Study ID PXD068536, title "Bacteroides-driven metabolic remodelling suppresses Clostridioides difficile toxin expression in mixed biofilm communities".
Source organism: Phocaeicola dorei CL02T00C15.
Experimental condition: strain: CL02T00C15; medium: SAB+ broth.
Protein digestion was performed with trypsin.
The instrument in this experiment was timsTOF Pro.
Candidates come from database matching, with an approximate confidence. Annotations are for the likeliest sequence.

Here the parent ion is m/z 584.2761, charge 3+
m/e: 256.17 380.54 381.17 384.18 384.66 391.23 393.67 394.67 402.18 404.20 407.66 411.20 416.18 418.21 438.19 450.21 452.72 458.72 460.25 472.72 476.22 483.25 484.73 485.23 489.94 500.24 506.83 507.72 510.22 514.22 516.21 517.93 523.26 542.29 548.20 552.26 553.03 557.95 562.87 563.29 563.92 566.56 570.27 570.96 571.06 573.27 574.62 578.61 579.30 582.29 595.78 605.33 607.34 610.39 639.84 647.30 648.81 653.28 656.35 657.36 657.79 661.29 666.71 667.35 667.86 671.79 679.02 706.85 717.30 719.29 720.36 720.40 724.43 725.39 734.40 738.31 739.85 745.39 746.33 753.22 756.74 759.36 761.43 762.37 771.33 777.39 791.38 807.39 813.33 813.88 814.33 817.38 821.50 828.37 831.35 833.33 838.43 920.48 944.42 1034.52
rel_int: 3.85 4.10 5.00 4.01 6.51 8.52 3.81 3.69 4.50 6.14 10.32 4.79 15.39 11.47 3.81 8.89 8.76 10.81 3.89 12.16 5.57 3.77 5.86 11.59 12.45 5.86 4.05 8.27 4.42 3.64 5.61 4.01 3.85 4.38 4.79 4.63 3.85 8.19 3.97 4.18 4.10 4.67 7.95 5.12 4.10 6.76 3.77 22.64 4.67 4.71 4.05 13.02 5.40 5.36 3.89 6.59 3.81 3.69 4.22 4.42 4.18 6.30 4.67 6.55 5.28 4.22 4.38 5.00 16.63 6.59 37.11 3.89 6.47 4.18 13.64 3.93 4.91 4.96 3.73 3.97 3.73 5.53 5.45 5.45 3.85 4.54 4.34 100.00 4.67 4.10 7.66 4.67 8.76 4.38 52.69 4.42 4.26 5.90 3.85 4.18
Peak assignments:
- 391.23: y3
- 605.33: y5
- 720.36: y6
- 807.39: y7
- 404.20: y7^2
- 920.48: y8
- 1034.52: y9
- 570.27: b5
- 717.30: b6
- 831.35: b7
- 416.18: b7^2
- 944.42: b8
- 472.72: b8^2
- 746.33: b13^2
- 647.30: y11-17^2
- 552.26: b5-18
- 813.33: b7-18
- 814.33: b7-17
- 407.66: b7-17^2
- 507.72: b9-17^2
- 671.79: b12-18^2
- 578.61: p-17^3
Match: GVHFEM(ox)NLSDDVMLK (0.99)
Mods: oxidation on M6
Formula: C75H119N19O25S2
Calculated mass: 1749.8066 Da
Precursor mass error: -0.1 ppm
Share of listed intensity explained: 46%
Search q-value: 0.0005
Neutral mass: 1749.806 Da